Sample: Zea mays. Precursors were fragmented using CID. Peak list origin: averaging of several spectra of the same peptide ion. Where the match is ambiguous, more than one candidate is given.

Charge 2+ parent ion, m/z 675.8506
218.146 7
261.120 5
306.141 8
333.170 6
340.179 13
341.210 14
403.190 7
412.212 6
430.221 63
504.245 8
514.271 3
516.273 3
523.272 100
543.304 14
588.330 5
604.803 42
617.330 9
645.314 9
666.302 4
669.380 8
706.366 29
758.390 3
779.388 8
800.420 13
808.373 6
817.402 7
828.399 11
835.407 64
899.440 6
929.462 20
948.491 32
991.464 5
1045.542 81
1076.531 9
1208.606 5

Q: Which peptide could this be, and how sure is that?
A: AAYPIEYIPN(+0.98)AK (99%)

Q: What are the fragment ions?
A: y2 at 218.146; y3 at 333.170; y4 at 430.221; y5 at 543.304; y6 at 706.366; y7 at 835.407; y8 at 948.491; y9 at 1045.542; y9^2 at 523.272; y10 at 1208.606; y10^2 at 604.803; b3 at 306.141; b4 at 403.190; b5 at 516.273; b6 at 645.314; b7 at 808.373; y4-H2O at 412.212; y7-H2O at 817.402; y9-H2O^2 at 514.271; int YP at 261.120; int PIE at 340.179

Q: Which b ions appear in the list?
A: b3, b4, b5, b6 and b7.

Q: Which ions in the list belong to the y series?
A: y2, y3, y4, y5, y6, y7, y8, y9 and y10.

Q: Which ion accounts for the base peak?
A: Peak at m/z 523.272, assigned y9^2: the last 9 residues (PIEYIPNAK), charge 2+.